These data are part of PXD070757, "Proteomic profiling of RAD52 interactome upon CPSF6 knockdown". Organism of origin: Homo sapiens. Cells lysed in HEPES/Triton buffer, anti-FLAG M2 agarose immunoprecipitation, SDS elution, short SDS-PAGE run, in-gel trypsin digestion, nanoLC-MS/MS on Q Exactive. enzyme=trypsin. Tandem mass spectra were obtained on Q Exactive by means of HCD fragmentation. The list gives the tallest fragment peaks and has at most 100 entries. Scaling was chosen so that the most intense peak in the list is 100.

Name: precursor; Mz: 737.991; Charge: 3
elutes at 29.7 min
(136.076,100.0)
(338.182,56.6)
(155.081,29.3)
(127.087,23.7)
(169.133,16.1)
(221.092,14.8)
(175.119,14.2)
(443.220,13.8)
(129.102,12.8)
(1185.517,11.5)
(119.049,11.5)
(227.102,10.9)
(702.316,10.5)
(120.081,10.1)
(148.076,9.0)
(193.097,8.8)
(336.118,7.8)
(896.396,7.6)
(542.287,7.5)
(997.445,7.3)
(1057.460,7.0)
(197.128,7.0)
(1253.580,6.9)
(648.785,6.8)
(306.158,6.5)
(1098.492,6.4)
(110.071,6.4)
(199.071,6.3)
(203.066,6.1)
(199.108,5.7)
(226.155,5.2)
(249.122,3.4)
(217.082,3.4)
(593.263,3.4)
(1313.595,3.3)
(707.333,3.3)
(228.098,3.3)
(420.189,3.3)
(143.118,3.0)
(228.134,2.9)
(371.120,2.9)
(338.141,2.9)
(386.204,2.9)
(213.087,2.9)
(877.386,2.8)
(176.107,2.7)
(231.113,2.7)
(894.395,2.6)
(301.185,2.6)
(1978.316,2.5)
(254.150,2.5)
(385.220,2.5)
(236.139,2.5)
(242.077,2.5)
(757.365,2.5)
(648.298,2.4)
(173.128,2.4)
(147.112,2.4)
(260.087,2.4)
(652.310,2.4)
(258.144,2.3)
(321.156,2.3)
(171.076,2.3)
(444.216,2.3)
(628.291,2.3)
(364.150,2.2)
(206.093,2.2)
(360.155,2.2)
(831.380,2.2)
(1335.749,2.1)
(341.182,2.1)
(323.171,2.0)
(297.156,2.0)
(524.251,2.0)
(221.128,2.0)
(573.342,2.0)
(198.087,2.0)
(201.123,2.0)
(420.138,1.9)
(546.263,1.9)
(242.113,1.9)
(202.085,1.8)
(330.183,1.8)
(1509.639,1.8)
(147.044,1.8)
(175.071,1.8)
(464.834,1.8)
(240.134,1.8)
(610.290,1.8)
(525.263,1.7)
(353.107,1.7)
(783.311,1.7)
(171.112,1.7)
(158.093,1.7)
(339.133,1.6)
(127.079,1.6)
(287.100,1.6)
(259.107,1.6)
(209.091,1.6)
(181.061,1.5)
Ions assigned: y1 (175.119) | y2 (306.158) | y3 (443.220) | y4 (542.287) | y5 (702.316) | y6^2 (420.189) | y7 (896.396) | y8 (997.445) | y9 (1098.492) | y10 (1185.517) | y10^2 (593.263) | y11 (1313.595) | y13^2 (757.365) | b2 (221.092) | b3 (336.118) | y1-NH3 (158.093) | y4-NH3 (525.263) | y11-H2O^2 (648.298) | y11-NH3^2 (648.785) | a2 (193.097) | TV-CO internal (173.128) | DS-CO internal (175.071) | SE-H2O internal (199.071) | TV internal (201.123) | DS internal (203.066) | SE internal (217.082) | FT-CO internal (221.128) | VQ internal (228.134) | FT-H2O internal (231.113) | GDS-H2O internal (242.077) | FT internal (249.122) | GDS internal (260.087) | SEF internal (364.150) | imm. H (110.071) | imm. F (120.081) | imm. Y (136.076)
ID: YGDSEFTVQSTTGHC(cam)VHMR
ID confidence: high, 99%
Theoretical neutral mass: 2210.9473 Da
Matched intensity: 49%
Backbone bonds with an ion: 14 of 18
From protein: Heterogeneous nuclear ribonucleoprotein F (HNRNPF, P52597)
Location: 276-294
Protein's organism: Homo sapiens